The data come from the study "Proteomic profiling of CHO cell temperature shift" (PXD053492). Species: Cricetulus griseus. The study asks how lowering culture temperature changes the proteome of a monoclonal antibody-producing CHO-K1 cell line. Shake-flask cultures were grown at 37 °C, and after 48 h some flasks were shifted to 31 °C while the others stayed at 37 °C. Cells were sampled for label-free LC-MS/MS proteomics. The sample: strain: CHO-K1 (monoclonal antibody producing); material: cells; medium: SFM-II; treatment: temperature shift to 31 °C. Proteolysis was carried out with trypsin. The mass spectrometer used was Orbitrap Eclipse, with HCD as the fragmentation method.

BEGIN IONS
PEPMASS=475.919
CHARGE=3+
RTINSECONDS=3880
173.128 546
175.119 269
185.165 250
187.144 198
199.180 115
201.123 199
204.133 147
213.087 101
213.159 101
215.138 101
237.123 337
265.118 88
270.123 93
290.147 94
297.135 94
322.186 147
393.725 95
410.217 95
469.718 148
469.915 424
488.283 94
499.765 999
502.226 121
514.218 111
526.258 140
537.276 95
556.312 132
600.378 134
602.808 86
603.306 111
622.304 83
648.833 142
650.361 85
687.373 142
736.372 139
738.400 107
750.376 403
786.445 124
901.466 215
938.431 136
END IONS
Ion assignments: 204.13 y2 +GK, 687.37 y6, 786.45 y7 +V, 393.73 y7++, 901.47 y8 +D, 499.77 y9++ +P, 556.31 y10++ +L, 297.14 b2-H2O, 410.22 b3-H2O, 622.30 b5-H2O, 602.81 b10-H2O++, 603.31 b10-NH3++, 469.92 precursor-H2O+++
Rank 1: QWLPDVTRPEGK
Conf.: 99%
Mods: none
Molecular formula: C64H100N18O19
Cleavages seen: 6 of 11
Cleavage: one end was not made by the enzyme